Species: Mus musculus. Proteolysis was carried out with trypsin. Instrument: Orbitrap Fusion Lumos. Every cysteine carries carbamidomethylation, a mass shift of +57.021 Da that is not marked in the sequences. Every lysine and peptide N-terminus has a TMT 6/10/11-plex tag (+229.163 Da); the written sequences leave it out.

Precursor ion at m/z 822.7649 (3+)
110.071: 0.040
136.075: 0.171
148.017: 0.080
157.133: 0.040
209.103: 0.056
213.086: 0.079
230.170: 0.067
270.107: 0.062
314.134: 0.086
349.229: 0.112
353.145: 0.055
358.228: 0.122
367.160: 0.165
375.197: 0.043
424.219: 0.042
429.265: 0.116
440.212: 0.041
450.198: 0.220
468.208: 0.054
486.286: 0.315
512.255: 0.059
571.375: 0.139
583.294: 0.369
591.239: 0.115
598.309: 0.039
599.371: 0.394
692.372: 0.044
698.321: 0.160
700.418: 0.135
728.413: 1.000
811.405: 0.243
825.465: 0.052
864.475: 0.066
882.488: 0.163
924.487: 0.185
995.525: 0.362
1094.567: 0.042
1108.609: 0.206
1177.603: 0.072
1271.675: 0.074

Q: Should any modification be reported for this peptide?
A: Yes. To report: deamidation on N16.

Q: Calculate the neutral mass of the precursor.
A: Evaluating 3 × (m/z − 1.00728) gives 2465.273 Da.

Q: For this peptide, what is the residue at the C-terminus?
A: The residue is arginine (R).

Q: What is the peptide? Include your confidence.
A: QAGIEPGPDTYLALLN[Deamidated]AHAER (confidence 0.99)

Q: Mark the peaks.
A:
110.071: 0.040 H immonium
136.075: 0.171 Y immonium
148.017: 0.080 ?
157.133: 0.040 ?
209.103: 0.056 internal-AH
213.086: 0.079 internal-PD
230.170: 0.067 tag ion
270.107: 0.062 internal-GPD
314.134: 0.086 internal-PDT
349.229: 0.112 ?
353.145: 0.055 ?
358.228: 0.122 b1
367.160: 0.165 internal-PGPD
375.197: 0.043 y3
424.219: 0.042 ?
429.265: 0.116 b2
440.212: 0.041 ?
450.198: 0.220 ?
468.208: 0.054 internal-PGPDT
486.286: 0.315 b3
512.255: 0.059 y4
571.375: 0.139 a4
583.294: 0.369 y5
591.239: 0.115 ?
598.309: 0.039 ?
599.371: 0.394 b4
692.372: 0.044 ?
698.321: 0.160 y6
700.418: 0.135 a5
728.413: 1.000 b5
811.405: 0.243 y7
825.465: 0.052 b6
864.475: 0.066 b7-H2O
882.488: 0.163 b7
924.487: 0.185 y8
995.525: 0.362 y9
1094.567: 0.042 b9
1108.609: 0.206 y10
1177.603: 0.072 b10-H2O
1271.675: 0.074 y11

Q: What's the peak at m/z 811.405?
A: You are looking at y7 at m/z 811.405, which corresponds to the last 7 residues (LNAHAER), charge 1+.